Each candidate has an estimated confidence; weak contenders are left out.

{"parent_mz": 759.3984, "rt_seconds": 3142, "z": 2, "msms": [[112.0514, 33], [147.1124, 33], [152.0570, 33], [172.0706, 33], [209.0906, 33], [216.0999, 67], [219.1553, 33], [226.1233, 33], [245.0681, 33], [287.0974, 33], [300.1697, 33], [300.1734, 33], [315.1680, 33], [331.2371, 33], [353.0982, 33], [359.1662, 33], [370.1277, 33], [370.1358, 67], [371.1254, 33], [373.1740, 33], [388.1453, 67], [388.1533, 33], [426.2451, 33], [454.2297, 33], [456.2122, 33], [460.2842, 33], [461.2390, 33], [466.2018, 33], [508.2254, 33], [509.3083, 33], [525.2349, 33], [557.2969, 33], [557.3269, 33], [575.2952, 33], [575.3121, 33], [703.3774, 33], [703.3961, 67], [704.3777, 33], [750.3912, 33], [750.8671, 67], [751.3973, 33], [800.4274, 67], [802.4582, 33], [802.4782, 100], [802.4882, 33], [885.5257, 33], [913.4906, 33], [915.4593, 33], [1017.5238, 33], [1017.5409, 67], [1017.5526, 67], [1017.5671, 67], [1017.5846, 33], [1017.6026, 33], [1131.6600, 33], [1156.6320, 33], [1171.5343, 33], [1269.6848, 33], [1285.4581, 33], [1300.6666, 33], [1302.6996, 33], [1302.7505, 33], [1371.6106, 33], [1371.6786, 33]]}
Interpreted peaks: 147.11 = y1, 216.10 = b2, 287.10 = internal NGD, 315.17 = internal SQV, 331.24 = y3, 370.14 = b4-H2O, 371.13 = b4-NH3, 373.17 = internal KDE, 388.15 = b4, 460.28 = y4, 557.30 = y5-H2O, 575.30 = y5, 703.40 = y6, 750.39 = p-H2O 2+, 750.87 = p-NH3 2+, 802.46 = y7, 913.49 = y8-NH3, 1017.55 = y9, 1302.70 = y12, 1371.68 = b13
Peptide call: TNGDLSQVKDEIAK, probability 99%
Elemental formula: C63H108N18O25
Theoretical neutral mass: 1516.7733 Da
Explained intensity: 35%
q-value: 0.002
Protein match: 60S acidic ribosomal protein P0 (CHLRE_12g520500v5, A8J5Z0)
Location: 99-112
Organism: Chlamydomonas reinhardtii
Precursor neutral mass: 1516.782 Da
Cleavage: one end was not made by the enzyme

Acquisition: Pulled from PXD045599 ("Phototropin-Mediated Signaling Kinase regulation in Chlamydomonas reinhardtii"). Source species: Chlamydomonas reinhardtii. The protease here was trypsin. The mass spectrometer was TripleTOF 5600.